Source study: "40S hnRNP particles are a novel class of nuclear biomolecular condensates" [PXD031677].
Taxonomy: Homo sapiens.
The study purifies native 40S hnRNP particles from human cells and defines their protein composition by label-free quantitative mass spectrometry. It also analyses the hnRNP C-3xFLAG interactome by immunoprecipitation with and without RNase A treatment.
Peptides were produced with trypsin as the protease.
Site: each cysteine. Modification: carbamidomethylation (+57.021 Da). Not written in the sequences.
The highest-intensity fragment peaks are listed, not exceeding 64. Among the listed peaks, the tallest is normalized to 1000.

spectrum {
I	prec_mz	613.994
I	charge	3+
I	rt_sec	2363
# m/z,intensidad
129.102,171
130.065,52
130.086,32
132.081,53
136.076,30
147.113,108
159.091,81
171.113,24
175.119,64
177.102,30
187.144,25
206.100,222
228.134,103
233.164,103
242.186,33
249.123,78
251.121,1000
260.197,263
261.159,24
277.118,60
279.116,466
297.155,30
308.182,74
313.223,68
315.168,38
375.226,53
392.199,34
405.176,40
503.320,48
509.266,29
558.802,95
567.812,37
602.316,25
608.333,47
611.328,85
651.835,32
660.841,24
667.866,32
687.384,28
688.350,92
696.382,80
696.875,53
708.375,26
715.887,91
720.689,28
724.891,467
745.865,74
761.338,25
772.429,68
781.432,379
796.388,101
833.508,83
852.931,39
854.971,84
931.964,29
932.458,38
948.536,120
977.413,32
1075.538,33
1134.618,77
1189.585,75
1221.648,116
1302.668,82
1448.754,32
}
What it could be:
* MFIGGLSWDTTKKDLK: 99%
Matched intensity: 73%; Bonds covered: 13 of 15; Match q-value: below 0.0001; Taxon: Homo sapiens; Observed mass: 1838.960 Da
Interpreted peaks: y_1-H2O+ (129.102), y_1-NH3+ (130.086), y_1+ (147.113), immonium W (159.091), int IG (171.113), int IGG (228.134), int FI-CO (233.164), y_2-H2O+ (242.186), a_2+ (251.121), y_2+ (260.197), int FI (261.159), b_2+ (279.116), int GGLS (315.168), y_3+ (375.226), b_3+ (392.199), y_4+ (503.320), y_9-H2O++ (558.802), y_9++ (567.812), y_10-H2O++ (602.316), y_10++ (611.328), y_11++ (667.866), b_7-H2O+ (688.350), y_12++ (696.382), y_13-H2O++ (715.887), y_13++ (724.891), y_14-H2O++ (772.429), y_14++ (781.432), y_7+ (833.508), y_15++ (854.971), y_8+ (948.536), y_9+ (1134.618), y_10+ (1221.648)